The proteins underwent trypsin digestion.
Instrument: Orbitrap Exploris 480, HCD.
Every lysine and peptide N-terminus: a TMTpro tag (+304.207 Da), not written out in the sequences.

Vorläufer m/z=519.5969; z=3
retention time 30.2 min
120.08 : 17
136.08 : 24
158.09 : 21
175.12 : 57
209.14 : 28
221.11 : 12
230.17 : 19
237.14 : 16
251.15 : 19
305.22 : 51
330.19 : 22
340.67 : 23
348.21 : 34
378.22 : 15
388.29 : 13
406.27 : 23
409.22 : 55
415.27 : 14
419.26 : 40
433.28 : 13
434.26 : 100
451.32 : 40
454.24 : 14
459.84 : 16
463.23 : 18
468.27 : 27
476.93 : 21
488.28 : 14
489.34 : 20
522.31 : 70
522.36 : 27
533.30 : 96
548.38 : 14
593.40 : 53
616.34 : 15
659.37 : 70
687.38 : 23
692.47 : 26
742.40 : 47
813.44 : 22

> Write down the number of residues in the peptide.
Peptide length = 10 residues.

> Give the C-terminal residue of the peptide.
Arginine, symbol R.

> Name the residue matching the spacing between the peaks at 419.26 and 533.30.
The step is 114.04; asparagine (N) has residue mass 114.04 and matches it.

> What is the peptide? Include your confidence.
NNM[+15.9949]AM[+15.9949]HLSFR (0.99)

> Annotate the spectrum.
120.08  imm F
158.09  y1-NH3
175.12  y1
305.22  whole tag
330.19  y5^2+
409.22  y3
419.26  b1
522.31  y4
533.30  b2
616.34  b3-CH4SO
659.37  y5
687.38  b4-CH4SO
742.40  y6-CH4SO
813.44  y7-CH4SO